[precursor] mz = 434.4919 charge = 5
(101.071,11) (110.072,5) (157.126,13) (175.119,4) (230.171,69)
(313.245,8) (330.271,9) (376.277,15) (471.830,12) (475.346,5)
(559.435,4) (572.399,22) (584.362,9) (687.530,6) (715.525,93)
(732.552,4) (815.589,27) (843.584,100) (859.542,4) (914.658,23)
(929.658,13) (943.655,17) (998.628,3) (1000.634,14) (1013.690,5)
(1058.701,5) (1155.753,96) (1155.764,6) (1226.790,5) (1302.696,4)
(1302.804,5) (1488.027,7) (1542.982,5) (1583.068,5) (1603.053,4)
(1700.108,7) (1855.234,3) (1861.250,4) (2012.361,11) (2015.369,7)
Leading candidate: (tmt)-KK(tmt)QVAPEK(tmt)PVK(tmt) [60%] or K(tmt)K(tmt)QVAPEK(tmt)PVK(tmt) [40%]
The site of the modification is ambiguous.
Source protein: Activated RNA polymerase II transcriptional coactivator p15 (SUB1, P53999); Location: 28-38; Taxon: Homo sapiens
Peak assignments under the best match:
843.584 b3
1155.753 y6
715.525 b2
230.171 tag ion
815.589 a3
572.399 y3
376.277 y1
929.658 y4
471.830 b4²⁺
101.071 Q immonium
584.362 internal PEK(tmt)
330.271 a1
687.530 a2
1226.790 y7
1013.690 b5
1058.701 y5
475.346 y2

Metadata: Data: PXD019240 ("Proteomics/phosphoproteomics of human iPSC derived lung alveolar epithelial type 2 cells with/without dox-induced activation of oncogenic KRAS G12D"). Sampled organism(s): Homo sapiens. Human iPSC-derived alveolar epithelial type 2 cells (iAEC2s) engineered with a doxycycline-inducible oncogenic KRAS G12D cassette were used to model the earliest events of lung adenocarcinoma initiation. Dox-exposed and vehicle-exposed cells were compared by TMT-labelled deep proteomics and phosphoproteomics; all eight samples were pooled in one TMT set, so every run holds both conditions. Conditions of this sample: strain: iPSC line with NKX2-1 GFP and SFTPC tdTomato reporters; material: iPSC-derived alveolar epithelial type 2 cells; genotype: doxycycline-inducible KRAS G12D in AAVS1; extract: whole proteome; tmt mix: doxycycline vs vehicle. The digesting enzyme was trypsin. The measurements were made on Q Exactive HF-X. Where isotope peaks gave a fragment's charge, it was converted to its singly charged m/z.